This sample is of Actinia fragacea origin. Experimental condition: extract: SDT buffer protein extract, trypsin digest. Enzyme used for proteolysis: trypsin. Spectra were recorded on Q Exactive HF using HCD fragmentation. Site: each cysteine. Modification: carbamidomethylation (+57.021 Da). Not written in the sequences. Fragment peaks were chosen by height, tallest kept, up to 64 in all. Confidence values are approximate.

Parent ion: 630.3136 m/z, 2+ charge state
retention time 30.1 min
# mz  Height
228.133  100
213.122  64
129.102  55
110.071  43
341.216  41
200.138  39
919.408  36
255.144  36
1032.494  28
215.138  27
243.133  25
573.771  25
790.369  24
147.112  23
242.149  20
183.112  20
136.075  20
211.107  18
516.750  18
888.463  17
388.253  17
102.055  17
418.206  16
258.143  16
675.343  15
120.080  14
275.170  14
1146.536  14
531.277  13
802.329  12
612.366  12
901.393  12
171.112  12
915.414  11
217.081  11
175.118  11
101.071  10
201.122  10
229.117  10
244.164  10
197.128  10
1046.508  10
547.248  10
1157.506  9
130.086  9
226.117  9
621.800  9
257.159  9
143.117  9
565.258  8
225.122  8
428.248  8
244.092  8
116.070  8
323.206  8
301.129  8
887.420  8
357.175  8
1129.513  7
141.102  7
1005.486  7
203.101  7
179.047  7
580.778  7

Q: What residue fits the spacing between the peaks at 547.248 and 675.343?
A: Taking the difference yields 128.095, in agreement with lysine (K), residue mass 128.095.

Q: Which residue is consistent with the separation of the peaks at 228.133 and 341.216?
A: That is a gap of 113.083, so it matches leucine or isoleucine (L/I) (residue mass 113.084).

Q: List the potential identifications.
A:
- INLEDKEYHV, probability 0.99

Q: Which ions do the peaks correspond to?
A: [(102.055, "Imm-E"), (110.071, "Imm-H"), (136.075, "Imm-Y"), (200.138, "a2"), (211.107, "b2-NH3"), (215.138, "int. LE-CO"), (225.122, "int. LE-H2O"), (228.133, "b2"), (243.133, "int. LE"), (255.144, "y2"), (258.143, "int. KE"), (301.129, "int. YH"), (323.206, "b3-H2O"), (341.216, "b3"), (357.175, "int. NLE"), (418.206, "y3"), (516.750, "y8^2+"), (547.248, "y4"), (565.258, "y9-NH3^2+"), (573.771, "y9^2+"), (621.800, "precursor-NH3^2+"), (675.343, "y5"), (790.369, "y6"), (901.393, "y7-H2O"), (919.408, "y7"), (1005.486, "b8"), (1032.494, "y8"), (1129.513, "y9-NH3"), (1146.536, "y9")]

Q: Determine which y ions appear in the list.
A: y2, y3, y4, y5, y6, y7, y8 and y9.